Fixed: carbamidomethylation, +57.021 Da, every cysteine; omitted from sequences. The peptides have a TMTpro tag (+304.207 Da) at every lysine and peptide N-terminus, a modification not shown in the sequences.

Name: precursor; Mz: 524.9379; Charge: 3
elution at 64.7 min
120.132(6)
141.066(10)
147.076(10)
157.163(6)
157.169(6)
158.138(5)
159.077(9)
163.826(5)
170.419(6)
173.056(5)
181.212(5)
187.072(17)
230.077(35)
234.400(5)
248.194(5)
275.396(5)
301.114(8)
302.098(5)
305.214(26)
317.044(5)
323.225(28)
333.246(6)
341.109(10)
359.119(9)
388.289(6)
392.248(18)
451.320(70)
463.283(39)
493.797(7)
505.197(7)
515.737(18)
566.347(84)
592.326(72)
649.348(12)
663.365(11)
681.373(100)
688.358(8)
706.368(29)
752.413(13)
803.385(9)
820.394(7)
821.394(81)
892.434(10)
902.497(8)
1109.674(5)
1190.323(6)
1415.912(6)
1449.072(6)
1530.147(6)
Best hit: SAEGGDADDK, probability 0.99
Molecular formula: C52[13C]14H107N13[15N]4O26 | Calculated mass: 1571.7924 Da | Error: -0.4 ppm | Intensity explained: 76% | Bonds covered: 9 of 9 | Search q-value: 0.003 | Protein: Plasma membrane calcium-transporting ATPase 2 (Atp2b2, Q9R0K7) | Protein positions: 319-328 | Taxon: Mus musculus | Precursor neutral mass: 1571.792 Da
Identified fragments:
120.132(6) ?
141.066(10) ?
147.076(10) ?
157.163(6) ?
157.169(6) ?
158.138(5) ?
159.077(9) int EG-CO
163.826(5) ?
170.419(6) ?
173.056(5) int GD
181.212(5) ?
187.072(17) int EG
230.077(35) int GGD
234.400(5) ?
248.194(5) ?
275.396(5) ?
301.114(8) int GGDA
302.098(5) int DAD
305.214(26) intact tag
317.044(5) ?
323.225(28) ?
333.246(6) ?
341.109(10) ?
359.119(9) int EGGD
388.289(6) ?
392.248(18) b1
451.320(70) y1
463.283(39) b2
493.797(7) ?
505.197(7) ?
515.737(18) ?
566.347(84) y2
592.326(72) b3
649.348(12) b4
663.365(11) y3-H2O
681.373(100) y3
688.358(8) b5-H2O
706.368(29) b5
752.413(13) y4
803.385(9) b6-H2O
820.394(7) ?
821.394(81) b6
892.434(10) b7
902.497(8) ?
1109.674(5) ?
1190.323(6) ?
1415.912(6) ?
1449.072(6) ?
1530.147(6) ?

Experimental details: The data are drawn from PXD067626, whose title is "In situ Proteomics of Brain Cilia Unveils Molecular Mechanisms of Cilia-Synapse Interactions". Sample organism: Mus musculus. Experimental condition: extract: streptavidin-enriched biotinylated proteins; fraction: fraction 12. Enzyme used for proteolysis: trypsin. The data were collected using HCD fragmentation.